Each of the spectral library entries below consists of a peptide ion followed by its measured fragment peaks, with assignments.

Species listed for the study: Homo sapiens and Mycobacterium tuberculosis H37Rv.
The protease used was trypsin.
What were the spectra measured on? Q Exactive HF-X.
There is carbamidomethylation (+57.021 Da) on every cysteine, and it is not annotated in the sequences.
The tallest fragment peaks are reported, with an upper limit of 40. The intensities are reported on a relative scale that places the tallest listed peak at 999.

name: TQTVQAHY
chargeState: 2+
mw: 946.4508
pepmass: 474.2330
peaks:
- {mz: 101.071, I: 176, ion: "imm(Q)"}
- {mz: 102.055, I: 104}
- {mz: 110.072, I: 803, ion: "imm(H)"}
- {mz: 119.082, I: 999}
- {mz: 120.081, I: 111}
- {mz: 122.027, I: 131}
- {mz: 129.102, I: 582}
- {mz: 130.086, I: 180}
- {mz: 132.081, I: 148}
- {mz: 136.076, I: 232, ion: "imm(Y)"}
- {mz: 147.113, I: 223}
- {mz: 173.129, I: 205}
- {mz: 175.119, I: 322}
- {mz: 187.087, I: 202}
- {mz: 187.144, I: 140}
- {mz: 195.077, I: 415}
- {mz: 209.103, I: 190, ion: "internal-AH"}
- {mz: 212.103, I: 134, ion: "b2-H2O"}
- {mz: 213.087, I: 139, ion: "b2-NH3"}
- {mz: 230.114, I: 639, ion: "b2"}
- {mz: 230.129, I: 186}
- {mz: 258.124, I: 138}
- {mz: 319.140, I: 688, ion: "y2"}
- {mz: 390.177, I: 317, ion: "y3"}
- {mz: 414.703, I: 102, ion: "y7-H2O^2"}
- {mz: 435.193, I: 129}
- {mz: 501.207, I: 160, ion: "y4-NH3"}
- {mz: 508.252, I: 144}
- {mz: 509.286, I: 159}
- {mz: 518.237, I: 230, ion: "y4"}
- {mz: 521.769, I: 137}
- {mz: 534.807, I: 134}
- {mz: 536.776, I: 102}
- {mz: 537.277, I: 258}
- {mz: 617.303, I: 271, ion: "y5"}
- {mz: 689.395, I: 631}
- {mz: 692.339, I: 107}
- {mz: 700.343, I: 108, ion: "y6-H2O"}
- {mz: 718.352, I: 673, ion: "y6"}
- {mz: 829.384, I: 135, ion: "y7-NH3"}
Posterior probability: 99%